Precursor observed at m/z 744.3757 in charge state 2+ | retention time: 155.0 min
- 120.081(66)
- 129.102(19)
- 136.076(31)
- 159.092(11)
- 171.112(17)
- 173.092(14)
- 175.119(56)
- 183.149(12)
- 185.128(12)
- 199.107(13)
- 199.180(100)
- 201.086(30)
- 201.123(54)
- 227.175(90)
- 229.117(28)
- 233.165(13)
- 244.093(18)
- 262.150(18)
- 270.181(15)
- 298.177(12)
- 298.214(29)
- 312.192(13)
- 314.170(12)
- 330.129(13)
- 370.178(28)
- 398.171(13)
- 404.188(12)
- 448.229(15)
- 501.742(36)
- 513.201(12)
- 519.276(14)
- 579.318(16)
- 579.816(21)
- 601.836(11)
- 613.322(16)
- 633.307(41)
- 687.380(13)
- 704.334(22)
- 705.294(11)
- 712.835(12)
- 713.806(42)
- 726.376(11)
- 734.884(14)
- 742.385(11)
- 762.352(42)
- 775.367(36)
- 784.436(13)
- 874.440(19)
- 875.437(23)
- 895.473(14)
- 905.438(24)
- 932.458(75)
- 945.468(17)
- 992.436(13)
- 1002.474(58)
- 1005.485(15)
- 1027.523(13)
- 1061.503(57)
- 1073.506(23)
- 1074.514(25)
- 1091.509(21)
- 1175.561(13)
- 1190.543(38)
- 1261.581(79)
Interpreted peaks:
imm. W 159.092
y1 175.119
a2 199.180
b2 227.175
b3 298.214
internal-LAE 314.170
internal-AEE 330.129
y3 448.229
b6 613.322
y6 762.352
y7 875.437
y8 932.458
y9 1061.503
y10 1190.543
y11 1261.581
Possible identities:
#1 LLAEEGLDQAW(ox)AR [toss-up]

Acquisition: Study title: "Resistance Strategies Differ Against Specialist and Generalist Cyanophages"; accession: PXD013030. Sample details: organism: Synechococcus; treatment: cyanophage infection. The protease here was trypsin. The instrument in this experiment was Q Exactive; ions were fragmented by HCD.